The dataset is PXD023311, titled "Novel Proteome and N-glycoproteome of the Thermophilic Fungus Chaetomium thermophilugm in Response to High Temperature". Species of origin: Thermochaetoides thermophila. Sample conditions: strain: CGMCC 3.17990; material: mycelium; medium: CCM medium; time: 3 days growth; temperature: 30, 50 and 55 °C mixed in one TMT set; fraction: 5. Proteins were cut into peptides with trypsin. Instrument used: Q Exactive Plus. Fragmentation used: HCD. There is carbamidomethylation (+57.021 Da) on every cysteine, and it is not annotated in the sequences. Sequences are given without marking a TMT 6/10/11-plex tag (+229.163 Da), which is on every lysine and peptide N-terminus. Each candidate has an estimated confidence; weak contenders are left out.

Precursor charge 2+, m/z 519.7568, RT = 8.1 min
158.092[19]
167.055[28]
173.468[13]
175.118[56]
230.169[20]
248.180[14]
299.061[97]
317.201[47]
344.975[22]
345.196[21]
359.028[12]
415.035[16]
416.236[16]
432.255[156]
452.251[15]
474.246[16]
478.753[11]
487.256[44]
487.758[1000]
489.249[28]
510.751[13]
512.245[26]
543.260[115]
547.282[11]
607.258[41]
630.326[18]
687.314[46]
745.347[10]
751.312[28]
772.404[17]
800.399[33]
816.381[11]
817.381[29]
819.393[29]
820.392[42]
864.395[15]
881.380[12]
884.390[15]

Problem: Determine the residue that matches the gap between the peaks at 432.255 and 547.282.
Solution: Spacing 115.027 -> aspartate (D), residue mass 115.027.

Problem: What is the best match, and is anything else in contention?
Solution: {"DM(ox)DSGLR": "very strong, 99%"}

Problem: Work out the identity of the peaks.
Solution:
  158.092 y1-NH3
  175.118 y1
  230.169 intact tag
  317.201 a1
  345.196 b1
  432.255 y4
  487.758 precursor-CH4SO²⁺
  510.751 precursor-H2O²⁺
  543.260 b3-CH4SO
  547.282 y5
  607.258 b3
  687.314 b5-CH4SO
  751.312 b5
  800.399 b6-CH4SO
  864.395 b6

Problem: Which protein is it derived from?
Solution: Putative VAMP-associated protein (CTHT_0063680, G0SEG6, Chaetomium thermophilum), residues 224 to 230.

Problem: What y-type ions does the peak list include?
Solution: y1, y4 and y5.

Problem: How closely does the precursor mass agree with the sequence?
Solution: The mass error is -2.3 ppm, as the calculated m/z is 519.7580.

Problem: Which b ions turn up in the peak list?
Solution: b1, b3, b5 and b6.